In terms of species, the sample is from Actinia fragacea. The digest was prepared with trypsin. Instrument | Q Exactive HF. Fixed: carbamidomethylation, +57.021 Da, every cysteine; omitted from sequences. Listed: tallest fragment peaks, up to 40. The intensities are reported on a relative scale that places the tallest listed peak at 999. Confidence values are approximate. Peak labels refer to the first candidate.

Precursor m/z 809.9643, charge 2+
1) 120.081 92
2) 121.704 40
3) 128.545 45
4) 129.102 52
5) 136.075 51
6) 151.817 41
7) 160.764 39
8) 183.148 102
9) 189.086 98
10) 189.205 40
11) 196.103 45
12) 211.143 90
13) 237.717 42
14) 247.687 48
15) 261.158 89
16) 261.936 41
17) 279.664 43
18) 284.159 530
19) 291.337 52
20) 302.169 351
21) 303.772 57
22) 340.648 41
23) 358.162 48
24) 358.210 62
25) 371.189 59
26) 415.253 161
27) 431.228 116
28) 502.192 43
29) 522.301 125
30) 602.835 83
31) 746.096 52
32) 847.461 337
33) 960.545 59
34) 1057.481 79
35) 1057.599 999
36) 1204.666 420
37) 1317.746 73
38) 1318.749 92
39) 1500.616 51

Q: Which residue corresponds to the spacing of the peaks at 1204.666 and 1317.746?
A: The spacing of 113.080 matches leucine or isoleucine (L/I), whose residue mass is 113.084.

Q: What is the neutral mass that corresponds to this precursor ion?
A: It is 1617.914 Da, since (m/z − 1.00728) × 2 gives that value.

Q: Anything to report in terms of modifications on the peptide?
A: None.

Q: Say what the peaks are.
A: 522.301 is y4 | 847.461 is y7 | 960.545 is y8 | 1057.599 is y9 | 1204.666 is y10 | 602.835 is y10^2+ | 1317.746 is y11 | 189.086 is b2 | 302.169 is b3 | 415.253 is b4 | 358.210 is y3-NH3 | 284.159 is b3-H2O | 183.148 is internal-PL-CO | 211.143 is internal-PL | 261.158 is internal-IF | 120.081 is imm. F | 1318.749 is y11 M+1

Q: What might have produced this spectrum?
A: STIIFPLPIDFISR
Conf.: 0.99

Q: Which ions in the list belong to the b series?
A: b2, b3 and b4.

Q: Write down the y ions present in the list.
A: y4, y7, y8, y9, y10 and y11.

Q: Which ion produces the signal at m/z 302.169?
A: The signal at m/z 302.169 is annotated b3: the first 3 residues (STI), charge 1+.

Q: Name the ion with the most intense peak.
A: m/z 1057.599 = y9; the last 9 residues (PLPIDFISR), charge 1+.